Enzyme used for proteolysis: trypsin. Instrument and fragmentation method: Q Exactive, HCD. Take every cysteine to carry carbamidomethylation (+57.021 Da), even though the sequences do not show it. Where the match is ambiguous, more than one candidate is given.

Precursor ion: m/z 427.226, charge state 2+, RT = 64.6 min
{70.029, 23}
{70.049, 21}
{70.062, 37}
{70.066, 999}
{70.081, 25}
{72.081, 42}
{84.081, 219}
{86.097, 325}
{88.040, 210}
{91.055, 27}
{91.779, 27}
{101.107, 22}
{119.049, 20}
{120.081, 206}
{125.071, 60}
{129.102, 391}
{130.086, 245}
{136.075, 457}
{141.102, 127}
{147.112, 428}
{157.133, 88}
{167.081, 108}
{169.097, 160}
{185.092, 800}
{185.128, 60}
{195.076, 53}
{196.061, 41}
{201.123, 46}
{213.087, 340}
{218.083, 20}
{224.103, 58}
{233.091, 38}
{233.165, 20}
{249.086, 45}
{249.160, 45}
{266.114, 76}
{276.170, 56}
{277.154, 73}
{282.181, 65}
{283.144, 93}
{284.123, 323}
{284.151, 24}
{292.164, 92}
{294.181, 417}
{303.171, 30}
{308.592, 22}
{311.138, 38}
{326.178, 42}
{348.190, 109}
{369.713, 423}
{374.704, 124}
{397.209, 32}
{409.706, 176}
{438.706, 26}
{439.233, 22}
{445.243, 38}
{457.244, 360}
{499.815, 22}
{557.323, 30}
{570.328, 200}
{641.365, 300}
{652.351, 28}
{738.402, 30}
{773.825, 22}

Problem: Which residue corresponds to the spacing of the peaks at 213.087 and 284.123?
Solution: The residue matching the gap of 71.036 is alanine (A), residue mass 71.037.

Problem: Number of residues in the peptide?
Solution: Residue count: 7.

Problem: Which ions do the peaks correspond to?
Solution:
imm. P: 70.066
imm. K-NH3: 84.081
imm. L/I: 86.097
a1: 88.040
imm. K: 101.107
imm. F: 120.081
y1-H2O: 129.102
y1-NH3: 130.086
imm. Y: 136.075
internal-PA-CO: 141.102
y1: 147.112
internal-AI-CO: 157.133
internal-PA: 169.097
a2: 185.092
internal-AI: 185.128
b2-H2O: 195.076
b2: 213.087
b3-H2O: 266.114
y2-H2O: 276.170
y2-NH3: 277.154
internal-PAI: 282.181
internal-YF-CO: 283.144
b3: 284.123
y2: 294.181
internal-YF: 311.138
internal-AIY: 348.190
y6(2+): 369.713
b4: 397.209
y3-H2O: 439.233
internal-PAIY: 445.243
y3: 457.244
y4: 570.328
y5: 641.365

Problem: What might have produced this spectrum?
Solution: DPAIYFK
How sure: 99%